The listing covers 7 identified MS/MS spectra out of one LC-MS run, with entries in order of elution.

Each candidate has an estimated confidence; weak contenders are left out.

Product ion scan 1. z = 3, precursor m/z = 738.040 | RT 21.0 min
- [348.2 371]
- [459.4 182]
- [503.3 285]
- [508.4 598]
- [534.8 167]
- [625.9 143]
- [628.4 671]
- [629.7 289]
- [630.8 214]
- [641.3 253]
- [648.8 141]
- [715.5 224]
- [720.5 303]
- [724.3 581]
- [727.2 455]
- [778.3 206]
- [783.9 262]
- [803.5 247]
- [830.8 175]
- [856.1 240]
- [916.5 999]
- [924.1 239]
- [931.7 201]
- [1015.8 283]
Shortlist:
1. EVHHKNWHEVNSSPVKER - 0.90
Fragment assignments: 628.4 = y5; 715.5 = y6; 916.5 = y8; 508.4 = y9^2+; 641.3 = y11^2+; 924.1 = y15^2+; 503.3 = b4; 534.8 = b8^2+; 648.8 = b10^2+; 348.2 = b3-18; 783.9 = b13-18^2+

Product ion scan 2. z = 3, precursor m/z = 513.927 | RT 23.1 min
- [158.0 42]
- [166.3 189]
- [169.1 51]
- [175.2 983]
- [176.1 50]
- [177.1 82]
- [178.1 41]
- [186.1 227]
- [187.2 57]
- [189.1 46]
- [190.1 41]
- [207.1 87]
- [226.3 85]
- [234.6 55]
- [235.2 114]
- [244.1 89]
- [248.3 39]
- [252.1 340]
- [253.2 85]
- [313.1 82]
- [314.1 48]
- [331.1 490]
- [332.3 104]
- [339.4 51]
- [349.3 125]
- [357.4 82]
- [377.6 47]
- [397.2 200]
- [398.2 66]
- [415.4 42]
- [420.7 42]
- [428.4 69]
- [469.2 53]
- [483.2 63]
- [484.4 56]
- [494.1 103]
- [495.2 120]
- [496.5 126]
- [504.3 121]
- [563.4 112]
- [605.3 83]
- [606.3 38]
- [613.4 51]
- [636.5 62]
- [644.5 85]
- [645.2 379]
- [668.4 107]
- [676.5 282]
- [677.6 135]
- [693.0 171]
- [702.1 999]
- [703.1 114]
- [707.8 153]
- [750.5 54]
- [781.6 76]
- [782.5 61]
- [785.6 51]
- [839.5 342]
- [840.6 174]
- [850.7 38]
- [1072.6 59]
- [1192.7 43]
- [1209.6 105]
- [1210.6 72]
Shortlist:
1. HNYYTSISKDRR - 0.99
Fragment assignments: 175.2 = y1; 331.1 = y2; 166.3 = y2^2+; 563.4 = y9^2+; 645.2 = y10^2+; 702.1 = y11^2+; 252.1 = b2; 1209.6 = b10; 605.3 = b10^2+; 158.0 = y1-17; 313.1 = y2-18; 693.0 = y11-18^2+; 397.2 = b3-18; 1210.6 = b10 iso1

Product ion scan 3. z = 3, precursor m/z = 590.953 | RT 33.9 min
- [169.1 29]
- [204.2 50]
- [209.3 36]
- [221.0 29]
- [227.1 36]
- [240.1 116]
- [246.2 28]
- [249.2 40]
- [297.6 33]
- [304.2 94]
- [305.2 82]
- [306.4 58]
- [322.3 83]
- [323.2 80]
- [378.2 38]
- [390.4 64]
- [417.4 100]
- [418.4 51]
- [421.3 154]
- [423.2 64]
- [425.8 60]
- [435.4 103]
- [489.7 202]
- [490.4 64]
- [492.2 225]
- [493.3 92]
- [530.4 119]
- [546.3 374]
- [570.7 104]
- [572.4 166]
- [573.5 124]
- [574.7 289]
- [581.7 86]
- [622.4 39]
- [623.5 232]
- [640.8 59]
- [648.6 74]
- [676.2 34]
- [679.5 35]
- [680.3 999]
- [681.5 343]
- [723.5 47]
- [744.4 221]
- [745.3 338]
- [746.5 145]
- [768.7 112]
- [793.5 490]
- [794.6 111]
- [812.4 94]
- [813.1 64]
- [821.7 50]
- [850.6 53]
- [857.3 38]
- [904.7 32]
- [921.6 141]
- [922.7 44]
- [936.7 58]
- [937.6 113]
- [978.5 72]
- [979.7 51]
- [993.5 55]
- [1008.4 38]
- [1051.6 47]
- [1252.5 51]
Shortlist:
1. LYHHNNAQLGMAVM[Oxidation]R - 0.99
Fragment assignments: 322.3 = y2; 421.3 = y3; 492.2 = y4; 623.5 = y5; 680.3 = y6; 793.5 = y7; 921.6 = y8; 679.5 = y12^2+; 390.4 = b6^2+; 850.6 = b7; 425.8 = b7^2+; 978.5 = b8; 489.7 = b8^2+; 546.3 = b9^2+; 574.7 = b10^2+; 676.2 = b12^2+; 304.2 = y2-18; 249.2 = a2; 493.3 = y4 iso1; 681.5 = y6 iso1; 794.6 = y7 iso1; 922.7 = y8 iso1; 979.7 = b8 iso1

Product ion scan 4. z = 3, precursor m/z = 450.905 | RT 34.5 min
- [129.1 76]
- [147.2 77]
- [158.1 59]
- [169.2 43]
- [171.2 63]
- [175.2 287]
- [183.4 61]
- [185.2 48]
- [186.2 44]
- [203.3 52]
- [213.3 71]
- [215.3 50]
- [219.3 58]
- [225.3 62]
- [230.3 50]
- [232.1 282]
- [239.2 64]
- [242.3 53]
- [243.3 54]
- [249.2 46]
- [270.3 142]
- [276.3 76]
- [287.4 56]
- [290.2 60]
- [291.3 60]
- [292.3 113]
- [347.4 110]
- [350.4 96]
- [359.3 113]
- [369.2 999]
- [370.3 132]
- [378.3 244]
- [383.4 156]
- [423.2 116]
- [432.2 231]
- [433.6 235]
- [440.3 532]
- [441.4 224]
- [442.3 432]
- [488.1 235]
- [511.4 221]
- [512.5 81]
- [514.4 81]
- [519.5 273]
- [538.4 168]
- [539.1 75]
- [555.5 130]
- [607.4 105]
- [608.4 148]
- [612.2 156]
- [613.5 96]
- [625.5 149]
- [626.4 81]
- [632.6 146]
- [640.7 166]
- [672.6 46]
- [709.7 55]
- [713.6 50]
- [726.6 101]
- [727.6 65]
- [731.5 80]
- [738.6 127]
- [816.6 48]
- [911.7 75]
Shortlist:
1. AGFTHVLNAAHGR - 0.99
Fragment assignments: 175.2 = y1; 232.1 = y2; 369.2 = y3; 185.2 = y3^2+; 440.3 = y4; 511.4 = y5; 625.5 = y6; 738.6 = y7; 488.1 = y9^2+; 538.4 = y10^2+; 612.2 = y11^2+; 640.7 = y12^2+; 129.1 = b2; 276.3 = b3; 514.4 = b5; 726.6 = b7; 911.7 = b9; 215.3 = y2-17; 423.2 = y4-17; 608.4 = y6-17; 359.3 = b4-18 or y10^3+; 370.3 = y3 iso1; 512.5 = y5 iso1; 626.4 = y6 iso1

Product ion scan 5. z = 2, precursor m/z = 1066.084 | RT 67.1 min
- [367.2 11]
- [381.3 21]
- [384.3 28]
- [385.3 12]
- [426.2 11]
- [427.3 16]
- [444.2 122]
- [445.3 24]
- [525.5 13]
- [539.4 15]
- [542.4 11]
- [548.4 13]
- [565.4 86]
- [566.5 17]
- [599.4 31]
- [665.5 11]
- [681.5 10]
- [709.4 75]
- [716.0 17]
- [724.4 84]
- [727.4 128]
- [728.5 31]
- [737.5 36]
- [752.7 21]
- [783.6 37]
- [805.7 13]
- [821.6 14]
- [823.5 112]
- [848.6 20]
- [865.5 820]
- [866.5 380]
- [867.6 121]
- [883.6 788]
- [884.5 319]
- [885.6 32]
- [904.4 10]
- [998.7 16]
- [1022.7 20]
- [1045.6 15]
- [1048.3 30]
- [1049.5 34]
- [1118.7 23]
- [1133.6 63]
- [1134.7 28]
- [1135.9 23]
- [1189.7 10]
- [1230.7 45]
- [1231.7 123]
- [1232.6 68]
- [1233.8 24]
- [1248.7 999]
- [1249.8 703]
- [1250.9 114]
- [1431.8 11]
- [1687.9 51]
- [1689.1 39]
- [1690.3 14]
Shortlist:
1. LITAIGDVVNHDPAVGDRLR - 0.90
Fragment assignments: 444.2 = y3; 883.6 = y8; 724.4 = y13^2+; 783.6 = b8; 1133.6 = b11; 1248.7 = b12; 1687.9 = b17; 599.4 = y5-17; 865.5 = y8-18; 1118.7 = y10-17; 381.3 = b4-18; 1230.7 = b12-18; 1231.7 = b12-17 or y11-18; 445.3 = y3 iso1; 866.5 = y8-18 iso1; 884.5 = y8 iso1; 1134.7 = b11 iso1

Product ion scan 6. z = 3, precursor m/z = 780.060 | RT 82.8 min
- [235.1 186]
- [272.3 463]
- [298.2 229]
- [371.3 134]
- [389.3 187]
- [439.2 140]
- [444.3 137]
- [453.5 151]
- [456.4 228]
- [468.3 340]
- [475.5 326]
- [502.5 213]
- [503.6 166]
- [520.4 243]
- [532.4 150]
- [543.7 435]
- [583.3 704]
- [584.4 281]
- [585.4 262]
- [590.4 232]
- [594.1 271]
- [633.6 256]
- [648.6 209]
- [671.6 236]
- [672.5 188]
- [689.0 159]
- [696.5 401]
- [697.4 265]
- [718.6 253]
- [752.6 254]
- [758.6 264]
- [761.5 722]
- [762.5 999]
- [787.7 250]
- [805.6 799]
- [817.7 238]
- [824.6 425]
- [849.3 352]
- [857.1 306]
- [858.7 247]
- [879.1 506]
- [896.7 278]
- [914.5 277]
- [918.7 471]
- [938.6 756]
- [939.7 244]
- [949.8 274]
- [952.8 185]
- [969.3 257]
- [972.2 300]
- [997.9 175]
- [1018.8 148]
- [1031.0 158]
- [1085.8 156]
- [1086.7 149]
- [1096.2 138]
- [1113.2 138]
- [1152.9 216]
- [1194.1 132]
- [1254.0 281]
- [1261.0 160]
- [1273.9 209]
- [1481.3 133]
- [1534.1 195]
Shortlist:
1. [Gln->pyro-Glu]-QREADIQNFTSFISKDSIQK - 0.99
Fragment assignments: 475.5 = y4; 590.4 = y5; 718.6 = y6; 805.6 = y7; 918.7 = y8; 468.3 = b4; 235.1 = b4^2+; 583.3 = b5; 696.5 = b6; 824.6 = b7; 938.6 = b8; 543.7 = b9^2+; 594.1 = b10^2+; 1273.9 = b11; 689.0 = b18^3+; 584.4 = b5 iso1; 939.7 = b8 iso1

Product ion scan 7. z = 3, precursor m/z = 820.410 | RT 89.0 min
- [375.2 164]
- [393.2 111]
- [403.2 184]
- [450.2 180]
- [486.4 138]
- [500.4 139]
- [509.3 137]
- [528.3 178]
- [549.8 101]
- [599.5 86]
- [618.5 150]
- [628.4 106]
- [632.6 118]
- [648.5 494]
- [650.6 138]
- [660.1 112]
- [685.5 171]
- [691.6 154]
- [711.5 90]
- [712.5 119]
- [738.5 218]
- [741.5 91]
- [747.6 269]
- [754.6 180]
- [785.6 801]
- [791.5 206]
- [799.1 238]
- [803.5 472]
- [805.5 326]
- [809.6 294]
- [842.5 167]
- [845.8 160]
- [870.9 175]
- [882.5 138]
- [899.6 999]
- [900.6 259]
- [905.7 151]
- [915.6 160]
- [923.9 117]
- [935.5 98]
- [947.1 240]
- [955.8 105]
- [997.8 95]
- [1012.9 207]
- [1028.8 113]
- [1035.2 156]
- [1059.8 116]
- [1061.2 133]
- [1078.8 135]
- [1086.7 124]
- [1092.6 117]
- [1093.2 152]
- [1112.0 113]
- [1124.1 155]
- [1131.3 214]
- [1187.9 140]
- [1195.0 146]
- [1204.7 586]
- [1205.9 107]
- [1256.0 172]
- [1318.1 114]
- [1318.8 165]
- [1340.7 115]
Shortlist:
1. LSSC[Carbamidomethyl]DRLTSAINELNHC[Carbamidomethyl]LSLR - 0.90
Fragment assignments: 375.2 = y3; 648.5 = y5; 785.6 = y6; 899.6 = y7; 1012.9 = y8; 628.4 = y10^2+; 1204.7 = b11; 1318.8 = b12; 660.1 = b12^2+; 805.5 = y14-18^2+; 915.6 = b8-18; 1086.7 = y18^2+ or b19^2+; 900.6 = y7 iso1; 1205.9 = b11 iso1

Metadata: The six runs appear to be processed protein search outputs from a series of related acquisitions on one instrument. The digest was prepared with trypsin. Low-resolution MS/MS; allow 0.5 m/z on fragment masses.